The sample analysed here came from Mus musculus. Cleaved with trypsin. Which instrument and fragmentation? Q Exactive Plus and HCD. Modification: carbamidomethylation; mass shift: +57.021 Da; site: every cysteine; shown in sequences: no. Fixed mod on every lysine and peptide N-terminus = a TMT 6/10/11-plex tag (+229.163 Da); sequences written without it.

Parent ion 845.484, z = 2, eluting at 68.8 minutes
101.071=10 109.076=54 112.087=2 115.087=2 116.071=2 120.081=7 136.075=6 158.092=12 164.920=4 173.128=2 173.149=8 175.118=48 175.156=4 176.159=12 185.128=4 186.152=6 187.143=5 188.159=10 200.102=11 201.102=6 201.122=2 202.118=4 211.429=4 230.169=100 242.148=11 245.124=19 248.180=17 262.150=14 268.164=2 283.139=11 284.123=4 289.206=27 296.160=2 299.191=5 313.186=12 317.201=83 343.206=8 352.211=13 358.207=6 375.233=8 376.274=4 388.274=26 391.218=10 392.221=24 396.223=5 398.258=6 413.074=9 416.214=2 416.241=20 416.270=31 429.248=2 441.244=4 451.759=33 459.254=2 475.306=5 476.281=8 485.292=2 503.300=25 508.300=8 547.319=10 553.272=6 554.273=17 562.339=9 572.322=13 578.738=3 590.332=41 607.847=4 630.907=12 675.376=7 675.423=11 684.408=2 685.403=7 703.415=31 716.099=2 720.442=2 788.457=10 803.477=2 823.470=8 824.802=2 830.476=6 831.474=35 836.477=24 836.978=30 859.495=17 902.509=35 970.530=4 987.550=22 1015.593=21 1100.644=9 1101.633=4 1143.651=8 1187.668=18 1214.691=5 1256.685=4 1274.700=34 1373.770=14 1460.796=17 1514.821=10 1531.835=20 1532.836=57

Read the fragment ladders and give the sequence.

A precursor at m/z 845.484 with charge 2+ means a neutral mass of 1688.953 Da.

y series, C-terminal residue first, counted from water plus a proton (19.018):
y1 175.118: +156.100 = R
y2 262.150: +87.032 = S
y3 375.233: +113.083 = L/I
y4 476.281: +101.048 = T
y5 547.319: +71.038 = A
y6 675.376: +128.057 = Q
y7 788.457: +113.081 = L/I
y8 859.495: +71.038 = A
y9 987.550: +128.055 = Q
y10 1100.644: +113.094 = L/I
y11 1187.668: +87.024 = S
y12 1274.700: +87.032 = S
y13 1373.770: +99.070 = V
MH+ - last y ion: 316.19 = S with the terminal +229.16

Stepping through the b ions from the N-terminus, beginning from a proton (1.007):
b1 317.201: +316.194 = S with the terminal +229.16
b2 416.270: +99.069 = V
b3 503.300: +87.030 = S
b4 590.332: +87.032 = S
b5 703.415: +113.083 = L/I
b6 831.474: +128.059 = Q
b7 902.509: +71.035 = A
b8 1015.593: +113.084 = L/I
b9 1143.651: +128.058 = Q
b10 1214.691: +71.040 = A

Matched to SVSSIQALQATISR, 1688.962 Da calc. The ladders do not distinguish L from I.

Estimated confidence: 99%
Assignments:
* 230.169 = cleaved tag
* 317.201 = b1
* 175.118 = y1
* 590.332 = b4
* 902.509 = b7
* 831.474 = b6
* 1274.700 = y12
* 703.415 = b5
* 416.270 = b2
* 836.978 = p-17^2+
* 289.206 = a1
* 388.274 = a2
* 503.300 = b3
* 836.477 = p-18^2+
* 987.550 = y9
* 1015.593 = b8
* 245.124 = y2-17
* 1187.668 = y11
* 859.495 = y8
* 1373.770 = y13
* 262.150 = y2
* 572.322 = b4-18
* 313.186 = internal IQA
* 158.092 = y1-17
* 200.102 = internal QA
* 242.148 = internal IQ
* 675.423 = a5
* 101.071 = imm. Q
* 788.457 = y7
* 547.319 = y5
* 1100.644 = y10
* 562.339 = a4
* 1143.651 = b9
* 375.233 = y3
* 476.281 = y4
* 675.376 = y6
* 685.403 = b5-18
* 398.258 = b2-18
* 358.207 = y3-17
* 475.306 = a3
* 1214.691 = b10
* 1256.685 = y12-18
* 185.128 = internal AL
* 970.530 = y9-17
* 441.244 = internal QALQ
* 803.477 = a6
* 112.087 = imm. R-17
* 201.122 = internal SI
* 416.214 = internal SSIQ
* 173.128 = internal SI-28
* 459.254 = y4-17
* 485.292 = b3-18